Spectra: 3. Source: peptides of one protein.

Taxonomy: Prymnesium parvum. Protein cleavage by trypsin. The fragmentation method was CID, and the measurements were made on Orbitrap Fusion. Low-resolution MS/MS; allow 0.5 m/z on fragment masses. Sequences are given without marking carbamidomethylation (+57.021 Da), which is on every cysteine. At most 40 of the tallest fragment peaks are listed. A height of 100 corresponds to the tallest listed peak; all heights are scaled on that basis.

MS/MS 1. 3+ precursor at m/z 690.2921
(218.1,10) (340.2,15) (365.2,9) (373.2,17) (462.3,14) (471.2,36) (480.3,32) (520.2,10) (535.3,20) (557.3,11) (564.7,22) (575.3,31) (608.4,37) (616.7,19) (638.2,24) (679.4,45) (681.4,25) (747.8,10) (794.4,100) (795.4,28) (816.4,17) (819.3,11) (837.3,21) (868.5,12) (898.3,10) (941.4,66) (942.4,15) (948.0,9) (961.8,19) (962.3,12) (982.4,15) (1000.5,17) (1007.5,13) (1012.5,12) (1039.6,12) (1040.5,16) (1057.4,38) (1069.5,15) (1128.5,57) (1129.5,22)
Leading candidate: SSVDGEDFYGAFDAQDFAK
Confidence: confident, 99%
Ions assigned: y7 (794.4), y8 (941.4), b11 (1128.5), y6 (679.4), b10 (1057.4), y5 (608.4), y8²⁺ (471.2), y4 (480.3), b6 (575.3), y12-H2O²⁺ (681.4), b12²⁺ (638.2), b11²⁺ (564.7), b11 13C (1129.5), b8 (837.3), y10²⁺ (535.3), y11²⁺ (616.7), b18²⁺ (961.8), b9 (1000.5), y10 (1069.5), b9-H2O or y18-H2O²⁺ (982.4), y6²⁺ (340.2), y8 13C (942.4), y4-H2O (462.3), y9 (1012.5), b8-H2O (819.3), y16²⁺ (898.3), y13²⁺ (747.8), y2 (218.1), b10-H2O²⁺ (520.2), y17²⁺ (948.0), y3 (365.2)

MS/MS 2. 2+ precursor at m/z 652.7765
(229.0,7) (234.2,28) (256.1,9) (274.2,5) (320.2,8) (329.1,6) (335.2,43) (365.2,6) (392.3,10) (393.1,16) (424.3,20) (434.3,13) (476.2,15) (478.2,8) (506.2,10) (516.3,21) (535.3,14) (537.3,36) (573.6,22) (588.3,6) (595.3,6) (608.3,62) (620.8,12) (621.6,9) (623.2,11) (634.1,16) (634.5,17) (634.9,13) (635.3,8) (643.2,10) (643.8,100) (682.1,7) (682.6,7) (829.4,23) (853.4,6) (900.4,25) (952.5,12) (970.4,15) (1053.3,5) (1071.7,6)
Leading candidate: GTDMAM(ox)M(ox)TVTSK
Confidence: confident, 99%
Ions assigned: parent-H2O²⁺ (643.8), y3 (335.2), y2 (234.2), y8 (900.4), y7 (829.4), y9²⁺ (516.3), b5 (476.2), b9 (970.4), y5 (535.3), y4 (434.3), b6 (623.2), b3-H2O (256.1), a6 (595.3), b8-H2O (853.4), b10-H2O (1053.3), b3 (274.2)

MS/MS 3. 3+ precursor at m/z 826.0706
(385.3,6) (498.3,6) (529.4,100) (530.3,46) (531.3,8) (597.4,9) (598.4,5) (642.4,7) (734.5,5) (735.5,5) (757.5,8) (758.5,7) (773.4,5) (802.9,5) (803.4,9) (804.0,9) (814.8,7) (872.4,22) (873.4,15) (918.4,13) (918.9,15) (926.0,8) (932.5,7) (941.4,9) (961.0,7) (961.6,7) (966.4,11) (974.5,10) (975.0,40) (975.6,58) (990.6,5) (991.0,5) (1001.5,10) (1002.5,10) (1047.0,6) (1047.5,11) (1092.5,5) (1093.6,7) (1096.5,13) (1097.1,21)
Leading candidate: DAVVLVHPTCGPTQEDDIPGTVR
Confidence: confident, 99%
Ions assigned: y5 (529.4), y5 13C (530.3), y8 (872.4), y8 13C (873.4), y20²⁺ (1096.5), b17²⁺ (918.4), b18²⁺ (974.5), y9 (1001.5), b6 (597.4), y7 (757.5), y6 (642.4), b4 (385.3), b5 (498.3), y19²⁺ (1047.0), b10 (1092.5), b7 (734.5), b15²⁺ (802.9)

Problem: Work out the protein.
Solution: sulfate adenylyltransferase (AB1Y20_018687, A0AB34JS56).

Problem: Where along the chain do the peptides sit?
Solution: GTDMAMMTVTSK (130-141), DAVVLVHPTCGPTQEDDIPGTVR (237-259), SSVDGEDFYGAFDAQDFAK (322-340).

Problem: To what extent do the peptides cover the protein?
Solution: 54/416 residues (13%).